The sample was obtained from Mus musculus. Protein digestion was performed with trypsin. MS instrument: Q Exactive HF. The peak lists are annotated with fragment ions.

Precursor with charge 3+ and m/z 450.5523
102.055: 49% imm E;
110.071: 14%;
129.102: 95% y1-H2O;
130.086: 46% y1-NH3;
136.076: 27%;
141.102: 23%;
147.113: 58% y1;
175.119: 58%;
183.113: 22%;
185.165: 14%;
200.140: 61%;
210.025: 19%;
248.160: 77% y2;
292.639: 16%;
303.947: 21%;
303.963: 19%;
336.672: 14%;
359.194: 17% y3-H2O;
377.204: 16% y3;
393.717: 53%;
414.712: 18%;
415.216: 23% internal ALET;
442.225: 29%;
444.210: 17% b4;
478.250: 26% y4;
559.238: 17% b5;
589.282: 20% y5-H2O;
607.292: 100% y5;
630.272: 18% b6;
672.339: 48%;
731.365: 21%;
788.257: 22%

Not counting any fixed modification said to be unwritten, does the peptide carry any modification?
No, none to report.

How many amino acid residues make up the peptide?
It has 12 residues.

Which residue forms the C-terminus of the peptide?
K, that is, lysine.

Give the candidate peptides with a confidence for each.
DKEADALETETK
Probability correct: 99%
Next best: n/a

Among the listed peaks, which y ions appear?
y1, y2, y3, y4 and y5.

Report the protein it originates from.
Pleckstrin homology-like domain family B member 1 (Phldb1, Q6PDH0), residues 797 to 808.

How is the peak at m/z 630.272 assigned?
The peak at m/z 630.272 is b6: the first 6 residues (DKEADA), charge 1+.

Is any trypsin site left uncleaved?
Yes; the enzyme missed 1, after K2.